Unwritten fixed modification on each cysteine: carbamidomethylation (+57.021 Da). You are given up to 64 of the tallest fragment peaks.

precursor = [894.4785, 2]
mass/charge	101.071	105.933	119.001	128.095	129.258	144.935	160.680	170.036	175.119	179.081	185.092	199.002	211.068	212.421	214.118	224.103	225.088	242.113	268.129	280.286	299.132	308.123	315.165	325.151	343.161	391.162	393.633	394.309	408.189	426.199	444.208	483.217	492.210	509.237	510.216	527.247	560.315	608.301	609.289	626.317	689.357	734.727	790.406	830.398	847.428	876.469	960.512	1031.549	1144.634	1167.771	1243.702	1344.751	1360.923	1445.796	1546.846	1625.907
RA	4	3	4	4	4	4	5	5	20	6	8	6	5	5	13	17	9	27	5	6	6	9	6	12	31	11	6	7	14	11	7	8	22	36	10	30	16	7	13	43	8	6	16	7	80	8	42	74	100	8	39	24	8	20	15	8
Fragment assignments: y1 at 175.119, y5 at 560.315, y6 at 689.357, y7 at 790.406, y8 at 847.428, y9 at 960.512, y10 at 1031.549, y11 at 1144.634, y12 at 1243.702, y13 at 1344.751, y14 at 1445.796, y15 at 1546.846, b2 at 242.113, b3 at 343.161, b4 at 444.208, y8-NH3 at 830.398, b2-H2O at 224.103, b2-NH3 at 225.088, b3-H2O at 325.151, b4-H2O at 426.199, b5-H2O at 527.247, b6-H2O at 626.317, a2 at 214.118, a3 at 315.165, Imm-Q at 101.071
Best match: (ac)-QATTTVIALGTEGNTIR, 85%
Elemental formula: C75H130N22O28 | Explained intensity: 72% | Bond coverage: 12 of 16 | Order taken from the database: Q1-A2, G13-I16

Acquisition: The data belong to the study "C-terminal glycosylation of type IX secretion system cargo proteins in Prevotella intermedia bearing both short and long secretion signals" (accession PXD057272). Taxon: Prevotella intermedia ATCC 25611 = DSM 20706. Experimental condition: strain: ATCC 25611; medium: brain-heart infusion and tryptic soy broth with hemin, vitamin K and cysteine; time: 24 h growth. For digestion, trypsin was used. The measurements were made on Orbitrap Fusion Lumos.